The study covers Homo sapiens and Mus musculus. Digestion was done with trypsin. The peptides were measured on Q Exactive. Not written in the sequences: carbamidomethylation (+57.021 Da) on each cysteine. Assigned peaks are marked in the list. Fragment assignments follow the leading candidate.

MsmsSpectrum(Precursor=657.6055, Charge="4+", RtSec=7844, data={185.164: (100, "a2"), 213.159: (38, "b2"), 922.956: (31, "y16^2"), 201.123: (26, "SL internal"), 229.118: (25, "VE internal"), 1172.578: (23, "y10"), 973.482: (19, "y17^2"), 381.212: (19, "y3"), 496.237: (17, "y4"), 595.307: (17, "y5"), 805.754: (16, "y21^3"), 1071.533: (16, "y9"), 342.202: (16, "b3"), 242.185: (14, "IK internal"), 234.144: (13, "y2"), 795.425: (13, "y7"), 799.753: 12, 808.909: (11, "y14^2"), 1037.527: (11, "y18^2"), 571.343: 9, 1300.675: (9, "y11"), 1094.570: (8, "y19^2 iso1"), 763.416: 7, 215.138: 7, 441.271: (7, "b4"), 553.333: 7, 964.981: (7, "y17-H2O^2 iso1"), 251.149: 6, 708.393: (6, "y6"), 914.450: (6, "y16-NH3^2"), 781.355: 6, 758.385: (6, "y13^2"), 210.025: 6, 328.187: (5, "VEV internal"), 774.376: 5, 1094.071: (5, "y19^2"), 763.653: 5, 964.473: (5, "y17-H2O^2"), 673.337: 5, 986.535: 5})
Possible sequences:
1. LVEVIKTPMTSQKTFESLVDFSK 99%
PTMs: none
Formula: C119H195N27O37S
Calculated monoisotopic mass: 2626.3928 Da
Matched intensity: 86%
Cleavages seen: 17 of 22
Protein match: Hydroxyacyl-coenzyme A dehydrogenase, mitochondrial (HADH, Q16836)
Location: 180-202
Observed mass: 2626.393 Da
Order not shown by the fragments: L1-V2, P8-M9, S11-Q12, F15-E16, S22-K23